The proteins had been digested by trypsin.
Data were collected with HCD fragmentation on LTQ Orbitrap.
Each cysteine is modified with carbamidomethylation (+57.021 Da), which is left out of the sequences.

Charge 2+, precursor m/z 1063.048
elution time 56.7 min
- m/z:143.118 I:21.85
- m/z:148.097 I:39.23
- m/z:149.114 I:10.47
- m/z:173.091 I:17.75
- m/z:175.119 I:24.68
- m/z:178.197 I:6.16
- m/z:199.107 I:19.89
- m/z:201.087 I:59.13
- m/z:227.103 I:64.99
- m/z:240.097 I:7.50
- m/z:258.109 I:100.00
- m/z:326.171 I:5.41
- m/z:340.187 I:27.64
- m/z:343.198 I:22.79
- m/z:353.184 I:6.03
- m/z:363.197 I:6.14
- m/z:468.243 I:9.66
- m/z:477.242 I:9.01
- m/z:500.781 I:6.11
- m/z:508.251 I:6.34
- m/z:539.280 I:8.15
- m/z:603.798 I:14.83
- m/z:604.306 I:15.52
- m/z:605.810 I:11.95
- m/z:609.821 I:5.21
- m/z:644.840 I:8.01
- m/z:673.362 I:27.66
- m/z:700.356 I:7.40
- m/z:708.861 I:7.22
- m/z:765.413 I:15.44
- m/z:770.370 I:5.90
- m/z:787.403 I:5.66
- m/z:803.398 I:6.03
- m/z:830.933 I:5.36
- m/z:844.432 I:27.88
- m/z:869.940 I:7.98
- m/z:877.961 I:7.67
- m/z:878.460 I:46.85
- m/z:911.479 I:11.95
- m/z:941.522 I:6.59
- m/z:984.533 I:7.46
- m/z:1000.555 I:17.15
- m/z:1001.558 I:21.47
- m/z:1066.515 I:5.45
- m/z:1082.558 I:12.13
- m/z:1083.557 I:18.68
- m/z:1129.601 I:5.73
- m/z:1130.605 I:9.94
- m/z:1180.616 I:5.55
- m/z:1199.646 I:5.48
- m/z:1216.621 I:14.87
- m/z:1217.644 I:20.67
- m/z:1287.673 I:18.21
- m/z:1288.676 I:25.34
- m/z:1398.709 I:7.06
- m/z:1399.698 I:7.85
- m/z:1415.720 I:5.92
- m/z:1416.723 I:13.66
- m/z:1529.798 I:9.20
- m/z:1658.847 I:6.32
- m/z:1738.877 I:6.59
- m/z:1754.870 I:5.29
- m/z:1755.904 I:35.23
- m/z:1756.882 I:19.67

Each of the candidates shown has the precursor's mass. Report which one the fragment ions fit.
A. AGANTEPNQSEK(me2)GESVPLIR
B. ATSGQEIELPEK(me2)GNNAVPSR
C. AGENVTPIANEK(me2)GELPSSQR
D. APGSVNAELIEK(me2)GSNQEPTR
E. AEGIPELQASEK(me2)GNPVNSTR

Option: E; peptide: AEGIPELQASEK(me2)GNPVNSTR. Count of matched b and y ions: 1 for A, 2 for B, 3 for C, 1 for D and 16 for E.

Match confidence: 0.90
Explained peaks: 173.091 a2, 175.119 y1, 201.087 b2, 240.097 b3-H2O, 258.109 b3, 340.187 int. IPE, 343.198 int. EK(me2)G, 353.184 b4-H2O, 363.197 y3, 468.243 b5, 477.242 y4, 539.280 int. PELQA, 673.362 y6, 770.370 y7-NH3, 787.403 y7, 844.432 y8, 877.961 y16++, 1000.555 y9, 1001.558 y9 isotope, 1129.601 y10, 1216.621 y11, 1287.673 y12, 1288.676 y12 isotope, 1398.709 y13-NH3, 1415.720 y13, 1754.870 y16